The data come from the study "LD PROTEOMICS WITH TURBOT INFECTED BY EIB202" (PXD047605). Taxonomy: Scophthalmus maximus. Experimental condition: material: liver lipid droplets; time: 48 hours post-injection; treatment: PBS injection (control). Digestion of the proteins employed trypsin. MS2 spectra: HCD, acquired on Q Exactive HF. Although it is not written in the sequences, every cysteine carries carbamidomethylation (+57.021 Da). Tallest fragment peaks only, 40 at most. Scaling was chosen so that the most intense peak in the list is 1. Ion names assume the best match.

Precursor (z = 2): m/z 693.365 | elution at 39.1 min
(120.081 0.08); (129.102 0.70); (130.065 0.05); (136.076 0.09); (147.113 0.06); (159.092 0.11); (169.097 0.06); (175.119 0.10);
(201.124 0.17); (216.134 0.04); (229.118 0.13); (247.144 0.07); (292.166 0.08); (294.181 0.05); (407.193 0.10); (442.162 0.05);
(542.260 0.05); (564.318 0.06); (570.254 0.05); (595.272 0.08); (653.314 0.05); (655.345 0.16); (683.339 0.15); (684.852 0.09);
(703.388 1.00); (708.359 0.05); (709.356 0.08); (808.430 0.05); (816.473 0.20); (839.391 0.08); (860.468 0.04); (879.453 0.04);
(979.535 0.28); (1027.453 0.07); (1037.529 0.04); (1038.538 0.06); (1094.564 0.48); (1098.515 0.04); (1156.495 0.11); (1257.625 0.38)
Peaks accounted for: 175.119 y1, 703.388 y6, 816.473 y7, 979.535 y8, 1094.564 y9, 1257.625 y10, 292.166 b2, 407.193 b3, 570.254 b4, 683.339 b5, 542.260 a4, 655.345 a5, 684.852 precursor-NH3++, 442.162 internal YDY, 120.081 F immonium, 136.076 Y immonium
Call: KYDYIPNFAVR, probability 99%
Formula: C66H96N16O17
Calculated mass: 1384.7139 Da
Cleavages seen: 6 of 10
Observed mass: 1384.715 Da
Probable co-eluting peptide: VEEGMWEETFK/2 at m/z 692.81, with 147.113 y1, 229.118 b2, 294.181 y2, 653.314 y5, 839.391 y6, 1027.453 y8, 1156.495 y9